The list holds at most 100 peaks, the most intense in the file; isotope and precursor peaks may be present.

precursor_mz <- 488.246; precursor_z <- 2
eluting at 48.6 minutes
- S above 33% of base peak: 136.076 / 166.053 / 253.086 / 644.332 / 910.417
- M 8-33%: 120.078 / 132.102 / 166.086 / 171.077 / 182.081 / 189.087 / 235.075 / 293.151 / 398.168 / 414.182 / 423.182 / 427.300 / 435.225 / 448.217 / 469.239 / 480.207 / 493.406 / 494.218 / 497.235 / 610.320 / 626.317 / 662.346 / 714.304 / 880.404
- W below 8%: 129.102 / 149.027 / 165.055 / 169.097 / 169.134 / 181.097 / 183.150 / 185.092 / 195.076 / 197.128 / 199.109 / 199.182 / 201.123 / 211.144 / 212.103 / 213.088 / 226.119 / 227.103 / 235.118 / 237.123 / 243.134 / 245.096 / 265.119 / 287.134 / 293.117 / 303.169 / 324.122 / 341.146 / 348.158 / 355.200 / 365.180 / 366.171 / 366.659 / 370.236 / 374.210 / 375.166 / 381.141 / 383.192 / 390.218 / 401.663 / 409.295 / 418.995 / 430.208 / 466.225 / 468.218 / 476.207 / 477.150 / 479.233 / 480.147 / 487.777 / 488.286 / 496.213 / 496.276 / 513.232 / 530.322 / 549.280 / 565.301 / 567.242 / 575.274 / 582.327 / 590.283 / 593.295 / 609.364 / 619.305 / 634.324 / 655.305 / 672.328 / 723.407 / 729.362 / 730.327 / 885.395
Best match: NPEGVILSM(ox) (confidence 99%)
Modifications: oxidation on M9; Explained intensity: 30%; Source protein: Multifunctional protein CAD (CAD, P27708); Position in protein: 1007-1015; Organism: Homo sapiens; Measured neutral mass: 974.477 Da; Residues the ladder does not order: N1-P2
Fragment ions: 166.053 y(1); 253.086 y(2); 366.171 y(3); 212.103 b(2); 341.146 b(3); 398.168 b(4); 497.235 b(5); 610.320 b(6); 723.407 b(7); 189.087 y(2)-CH4SO; 235.075 y(2)-H2O; 348.158 y(3)-H2O; 195.076 b(2)-NH3; 324.122 b(3)-NH3; 381.141 b(4)-NH3; 480.207 b(5)-NH3; 593.295 b(6)-NH3; 469.239 a(5); 582.327 a(6); 383.192 internal-PEGV; 496.276 internal-PEGVI; 609.364 internal-PEGVIL

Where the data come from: Organism of origin: Homo sapiens. Sample conditions: strain: C1R.B*35:01; material: B-lymphoblastoid cells; genotype: transfected with HLA-B*35:01; treatment: uninfected; extract: HLA class I peptides immunopurified with W6/32 antibody; fraction: pool 4. Enzyme: none (no digestion step). Instrument = Q Exactive.